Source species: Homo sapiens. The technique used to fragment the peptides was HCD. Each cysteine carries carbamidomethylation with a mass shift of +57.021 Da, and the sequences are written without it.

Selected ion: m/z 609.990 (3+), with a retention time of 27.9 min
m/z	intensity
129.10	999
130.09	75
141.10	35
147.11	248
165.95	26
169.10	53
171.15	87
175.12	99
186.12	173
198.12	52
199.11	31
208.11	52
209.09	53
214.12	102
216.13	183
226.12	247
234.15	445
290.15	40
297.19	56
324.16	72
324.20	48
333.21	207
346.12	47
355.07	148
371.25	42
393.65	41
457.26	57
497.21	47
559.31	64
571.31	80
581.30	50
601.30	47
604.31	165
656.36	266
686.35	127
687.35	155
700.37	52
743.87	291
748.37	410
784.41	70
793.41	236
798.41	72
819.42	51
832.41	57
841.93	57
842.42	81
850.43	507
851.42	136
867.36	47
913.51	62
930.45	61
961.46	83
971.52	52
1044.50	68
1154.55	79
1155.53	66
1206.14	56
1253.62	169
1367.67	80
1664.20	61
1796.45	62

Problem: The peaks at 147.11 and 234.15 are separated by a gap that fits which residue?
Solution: The two peaks differ by 87.04; this matches serine (S), residue mass 87.03.

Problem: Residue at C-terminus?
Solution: Lysine [K].

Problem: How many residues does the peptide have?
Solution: It contains 16 residues.

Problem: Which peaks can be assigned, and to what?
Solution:
- y1-H2O, 129.10
- y15++, 850.43
- y2, 234.15
- b13++, 748.37
- y13++, 743.87
- y6, 656.36
- y1, 147.11
- b2-NH3, 226.12
- y14++, 793.41
- y3, 333.21
- y2-H2O, 216.13
- int. NV-CO, 186.12
- y11-NH3, 1253.62
- precursor-NH3+++, 604.31
- int. NV, 214.12
- y10++, 571.31
- y1-NH3, 130.09
- int. PPE, 324.16
- y14-H2O++, 784.41
- y5, 559.31
- y8, 913.51
- y8++, 457.26
- b15-H2O++, 832.41
- y12++, 700.37
- b3-H2O, 324.20
- int. SEE, 346.12
- int. TP, 199.11

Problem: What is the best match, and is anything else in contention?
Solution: KNVSEELDRTPPEVSK, almost certain, 99%

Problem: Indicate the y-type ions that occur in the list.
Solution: y1, y2, y3, y5, y6, y8, y10, y12, y13, y14 and y15.

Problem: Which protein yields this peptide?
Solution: Splicing factor 3B subunit 3 (SF3B3, Q15393), residues 1191 to 1206.

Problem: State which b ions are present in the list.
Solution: b13.